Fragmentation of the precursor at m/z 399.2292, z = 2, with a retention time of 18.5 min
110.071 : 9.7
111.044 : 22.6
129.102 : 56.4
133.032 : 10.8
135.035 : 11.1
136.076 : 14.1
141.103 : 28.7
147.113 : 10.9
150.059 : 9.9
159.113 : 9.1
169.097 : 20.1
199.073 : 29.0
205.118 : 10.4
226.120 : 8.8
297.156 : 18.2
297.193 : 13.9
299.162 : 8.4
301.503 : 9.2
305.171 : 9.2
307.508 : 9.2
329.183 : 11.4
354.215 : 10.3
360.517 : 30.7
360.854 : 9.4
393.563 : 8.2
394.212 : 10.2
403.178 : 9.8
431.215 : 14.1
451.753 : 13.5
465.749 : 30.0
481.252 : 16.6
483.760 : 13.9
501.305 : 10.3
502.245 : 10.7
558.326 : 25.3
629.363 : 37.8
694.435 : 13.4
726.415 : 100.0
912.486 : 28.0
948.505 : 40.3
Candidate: APAGPAKSV
Assignment confidence: 98%
Lower-ranked matches: none
PTMs: none | Precursor mass error: -0.6 ppm | Intensity explained: 38% | Bonds covered: 6 of 8 | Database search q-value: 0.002 | Protein: Protein FAM222A (FAM222A, Q5U5X8) | Measured neutral mass: 796.444 Da
Labelled peaks: 205.118 is y2, 501.305 is y5, 558.326 is y6, 629.363 is y7, 726.415 is y8, 169.097 is b2, 297.156 is b4, 394.212 is b5, 141.103 is a2, 226.120 is internal PAG, 297.193 is internal PAK, 354.215 is internal GPAK

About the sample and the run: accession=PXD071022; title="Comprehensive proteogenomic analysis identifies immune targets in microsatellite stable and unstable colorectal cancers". Sample from Homo sapiens. The sample: material: primary tumor tissue (colon); clinical group: gastrointestinal stromal tumor; extract: HLA class I peptides (W6/32 immunoprecipitation). Digestion enzyme: none used. The instrument used was Orbitrap Ascend.